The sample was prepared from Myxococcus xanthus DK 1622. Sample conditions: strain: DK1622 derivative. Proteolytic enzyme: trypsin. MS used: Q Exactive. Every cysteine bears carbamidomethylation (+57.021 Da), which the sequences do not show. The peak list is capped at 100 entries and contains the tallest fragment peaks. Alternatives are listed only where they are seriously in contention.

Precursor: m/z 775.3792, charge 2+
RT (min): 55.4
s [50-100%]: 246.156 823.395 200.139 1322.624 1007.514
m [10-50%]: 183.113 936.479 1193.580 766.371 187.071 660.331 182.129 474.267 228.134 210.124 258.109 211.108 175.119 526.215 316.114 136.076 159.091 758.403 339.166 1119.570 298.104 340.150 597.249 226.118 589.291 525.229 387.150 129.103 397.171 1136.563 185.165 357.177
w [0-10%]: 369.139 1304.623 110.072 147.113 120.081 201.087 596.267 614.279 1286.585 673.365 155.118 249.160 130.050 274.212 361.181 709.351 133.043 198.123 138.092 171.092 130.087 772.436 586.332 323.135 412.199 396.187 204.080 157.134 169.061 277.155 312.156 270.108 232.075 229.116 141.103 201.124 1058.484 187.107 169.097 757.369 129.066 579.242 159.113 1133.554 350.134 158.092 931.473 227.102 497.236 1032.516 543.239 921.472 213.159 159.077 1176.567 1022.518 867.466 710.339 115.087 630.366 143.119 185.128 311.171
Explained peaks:
mz,ion
175.12,y1
246.16,y2
361.18,y3
474.27,y4
589.29,y5
660.33,y6
823.40,y7
412.20,y7++
936.48,y8
1007.51,y9
1136.56,y10
1193.58,y11
1322.62,y12
228.13,b2
357.18,b3
543.24,b5
614.28,b6
158.09,y1-NH3
210.12,b2-H2O
211.11,b2-NH3
339.17,b3-H2O
340.15,b3-NH3
396.19,b4-H2O
397.17,b4-NH3
525.23,b5-H2O
526.22,b5-NH3
596.27,b6-H2O
597.25,b6-NH3
709.35,b7-H2O
710.34,b7-NH3
1058.48,b10-H2O
1286.59,b12-H2O
200.14,a2
766.37,precursor-H2O++
157.13,internal-AI-CO
159.08,internal-EG-CO
169.06,internal-EG-H2O
185.13,internal-AI
187.07,internal-EG
201.09,internal-EA
201.12,internal-VE-CO
229.12,internal-VE
249.16,internal-IY-CO
258.11,internal-GEA
277.16,internal-IY
298.10,internal-EGE-H2O
316.11,internal-EGE
350.13,internal-YAD
387.15,internal-EGEA
136.08,Y immonium
Best match: QVEGEAIYADLDAR, probability 0.99
Calculated monoisotopic mass: 1548.7420 Da
Cleavages seen: 12 of 13
Precursor neutral mass: 1548.744 Da
Stretches of unproven order: Q1-V2